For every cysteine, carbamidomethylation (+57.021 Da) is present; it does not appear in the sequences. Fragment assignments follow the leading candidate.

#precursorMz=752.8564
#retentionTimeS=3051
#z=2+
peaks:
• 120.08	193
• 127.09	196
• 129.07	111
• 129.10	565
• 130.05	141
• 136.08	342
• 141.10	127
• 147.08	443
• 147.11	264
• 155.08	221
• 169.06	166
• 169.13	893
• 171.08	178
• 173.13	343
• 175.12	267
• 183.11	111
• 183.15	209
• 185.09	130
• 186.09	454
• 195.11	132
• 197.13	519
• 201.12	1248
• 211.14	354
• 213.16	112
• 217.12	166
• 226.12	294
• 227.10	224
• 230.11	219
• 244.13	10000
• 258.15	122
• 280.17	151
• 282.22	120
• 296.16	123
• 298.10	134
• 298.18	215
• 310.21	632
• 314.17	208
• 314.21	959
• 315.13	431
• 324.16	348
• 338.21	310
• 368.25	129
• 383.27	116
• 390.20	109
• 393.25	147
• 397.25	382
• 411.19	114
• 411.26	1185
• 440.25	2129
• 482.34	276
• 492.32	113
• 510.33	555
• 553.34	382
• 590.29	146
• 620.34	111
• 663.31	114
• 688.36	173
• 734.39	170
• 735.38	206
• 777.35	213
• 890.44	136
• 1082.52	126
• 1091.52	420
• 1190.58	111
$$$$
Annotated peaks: {"y1+ +K": 147.11, "y3+ +DQ": 390.20, "y5+ +SW": 663.31, "y6+ +N": 777.35, "y7+ +L": 890.44, "y9+ +SN": 1091.52, "y10+ +V": 1190.58, "b2+ +AN": 186.09, "b3+ +E": 315.13, "y1-H2O+": 129.10, "y2-NH3+": 258.15, "b2-NH3+": 169.06, "b3-NH3+": 298.10}
Potential peptides:
#1 ANEVSNLNSWDQK [fairly high, 90%]
Modified residues: none
Elemental formula: C63H97N19O24
Monoisotopic mass: 1503.6954 Da
Mass error: +1.9 ppm
Precursor neutral mass: 1503.698 Da
Stretches of unproven order: A1-N2, S5-N6, S9-W10, D11-Q12

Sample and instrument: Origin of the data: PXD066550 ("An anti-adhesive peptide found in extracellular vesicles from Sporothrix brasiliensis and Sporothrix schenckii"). Sample from Sporothrix sp. The peptides come from proteins digested with trypsin. Precursors were fragmented using HCD; instrument: Orbitrap Exploris 480.